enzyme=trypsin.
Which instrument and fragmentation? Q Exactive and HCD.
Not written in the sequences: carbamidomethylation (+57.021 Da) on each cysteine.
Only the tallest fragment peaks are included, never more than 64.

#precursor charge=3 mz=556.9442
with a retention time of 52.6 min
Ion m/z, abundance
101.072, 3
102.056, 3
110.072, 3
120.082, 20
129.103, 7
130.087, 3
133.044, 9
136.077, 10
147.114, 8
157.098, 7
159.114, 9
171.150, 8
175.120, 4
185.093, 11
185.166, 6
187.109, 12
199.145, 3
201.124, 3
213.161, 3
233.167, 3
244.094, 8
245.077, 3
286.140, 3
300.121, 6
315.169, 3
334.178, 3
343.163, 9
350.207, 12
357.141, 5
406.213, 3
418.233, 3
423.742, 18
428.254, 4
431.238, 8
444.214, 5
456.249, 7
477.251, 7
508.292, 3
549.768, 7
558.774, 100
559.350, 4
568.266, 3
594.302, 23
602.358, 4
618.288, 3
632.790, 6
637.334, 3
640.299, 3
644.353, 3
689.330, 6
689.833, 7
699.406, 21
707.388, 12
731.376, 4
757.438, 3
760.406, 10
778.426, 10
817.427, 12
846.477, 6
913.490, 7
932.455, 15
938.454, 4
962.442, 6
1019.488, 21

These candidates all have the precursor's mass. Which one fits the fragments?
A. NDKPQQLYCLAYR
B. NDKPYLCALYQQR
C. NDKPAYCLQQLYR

Choice B (NDKPYLCALYQQR).

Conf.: 0.99
Peak annotations:
101.072,imm Q
133.044,imm C(cam)
136.077,imm Y
175.120,y1
431.238,y3
594.302,y4
618.288,b5
707.388,y5
731.376,b6
778.426,y6
938.454,y7
962.442,b8